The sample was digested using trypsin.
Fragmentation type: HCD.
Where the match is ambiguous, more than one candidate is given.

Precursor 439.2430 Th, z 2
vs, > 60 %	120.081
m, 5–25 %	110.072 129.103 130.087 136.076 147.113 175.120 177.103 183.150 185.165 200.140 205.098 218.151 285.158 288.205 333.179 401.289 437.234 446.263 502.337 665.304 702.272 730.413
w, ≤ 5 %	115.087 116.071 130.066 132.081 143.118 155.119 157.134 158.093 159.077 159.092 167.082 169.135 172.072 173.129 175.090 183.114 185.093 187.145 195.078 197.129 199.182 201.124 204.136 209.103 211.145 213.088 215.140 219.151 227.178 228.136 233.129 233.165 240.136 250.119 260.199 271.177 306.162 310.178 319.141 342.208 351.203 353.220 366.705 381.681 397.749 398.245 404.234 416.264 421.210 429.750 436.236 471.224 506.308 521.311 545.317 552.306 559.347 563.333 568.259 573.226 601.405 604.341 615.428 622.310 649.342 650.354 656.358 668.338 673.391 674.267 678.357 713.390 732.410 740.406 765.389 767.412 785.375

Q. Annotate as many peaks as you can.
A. 120.081 imm. F, 129.103 y1-H2O, 130.087 y1-NH3, 147.113 y1, 172.072 internal-GN, 177.103 a2, 199.182 internal-LL-CO, 200.140 y2-H2O, 201.124 y2-NH3, 205.098 b2, 218.151 y2, 227.178 internal-LL, 228.136 internal-NL, 285.158 internal-GNL, 319.141 b3, 333.179 y3, 446.263 y4, 559.347 y5, 656.358 y6-NH3, 673.391 y6, 713.390 y7-NH3, 730.413 y7

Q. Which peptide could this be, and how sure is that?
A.
* FGNLLDAK (confidence 99%)

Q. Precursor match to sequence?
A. The m/z calculates to 439.2425, so the error is +1.1 ppm.

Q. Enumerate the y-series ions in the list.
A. y1, y2, y3, y4, y5, y6 and y7.

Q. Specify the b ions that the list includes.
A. b2 and b3.